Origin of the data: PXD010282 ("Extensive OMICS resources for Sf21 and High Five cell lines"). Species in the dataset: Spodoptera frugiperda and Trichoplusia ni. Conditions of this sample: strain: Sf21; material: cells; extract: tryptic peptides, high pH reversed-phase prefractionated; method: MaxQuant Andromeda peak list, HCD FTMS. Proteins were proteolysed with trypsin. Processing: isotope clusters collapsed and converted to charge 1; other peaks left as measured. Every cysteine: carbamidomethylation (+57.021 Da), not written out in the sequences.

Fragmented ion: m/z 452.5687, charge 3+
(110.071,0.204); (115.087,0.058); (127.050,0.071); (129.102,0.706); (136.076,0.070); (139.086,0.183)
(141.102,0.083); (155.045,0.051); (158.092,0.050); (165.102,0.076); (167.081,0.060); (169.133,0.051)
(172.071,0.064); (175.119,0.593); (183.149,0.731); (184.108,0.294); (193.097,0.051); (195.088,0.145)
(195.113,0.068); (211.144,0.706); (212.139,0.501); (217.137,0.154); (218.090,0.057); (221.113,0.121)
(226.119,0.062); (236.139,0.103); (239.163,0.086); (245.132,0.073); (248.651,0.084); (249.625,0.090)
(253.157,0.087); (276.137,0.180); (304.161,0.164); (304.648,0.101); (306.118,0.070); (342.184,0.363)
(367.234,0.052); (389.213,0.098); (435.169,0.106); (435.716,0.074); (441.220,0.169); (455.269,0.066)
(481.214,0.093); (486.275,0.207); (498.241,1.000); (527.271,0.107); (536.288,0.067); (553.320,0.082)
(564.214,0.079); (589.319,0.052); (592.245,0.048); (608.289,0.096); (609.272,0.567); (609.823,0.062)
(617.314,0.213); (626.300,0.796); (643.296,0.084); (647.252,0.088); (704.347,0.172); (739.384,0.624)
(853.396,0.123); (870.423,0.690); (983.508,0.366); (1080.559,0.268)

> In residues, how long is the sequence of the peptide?
11 residues long.

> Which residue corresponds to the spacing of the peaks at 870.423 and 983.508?
The separation is 113.085, consistent with leucine or isoleucine (L/I) at residue mass 113.084.

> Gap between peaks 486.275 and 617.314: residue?
Gap 131.039: methionine (M), residue mass 131.040.

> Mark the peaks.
{"Imm-H": 110.071, "y1-NH3": 158.092, "y1": 175.119, "internal-PL-CO": 183.149, "internal-GH": 195.088, "internal-PL": 211.144, "b2-CH4SO": 212.139, "internal-LM-CO": 217.137, "y3 2+": 221.113, "internal-LM": 245.132, "y4 2+": 249.625, "b2": 276.137, "y2": 304.161, "y5-H2O 2+": 304.648, "internal-PLM": 342.184, "y7 2+": 435.716, "y3": 441.220, "internal-PLML": 455.269, "y4-NH3": 481.214, "b4": 486.275, "y4": 498.241, "b5-CH4SO": 553.320, "a5": 589.319, "y5-H2O": 608.289, "y5-NH3": 609.272, "b5": 617.314, "y5": 626.300, "y6": 739.384, "y7-NH3": 853.396, "y7": 870.423, "y8": 983.508, "y9": 1080.559}

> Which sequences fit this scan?
M(ox)KPLMLQGHER (prob. 99%)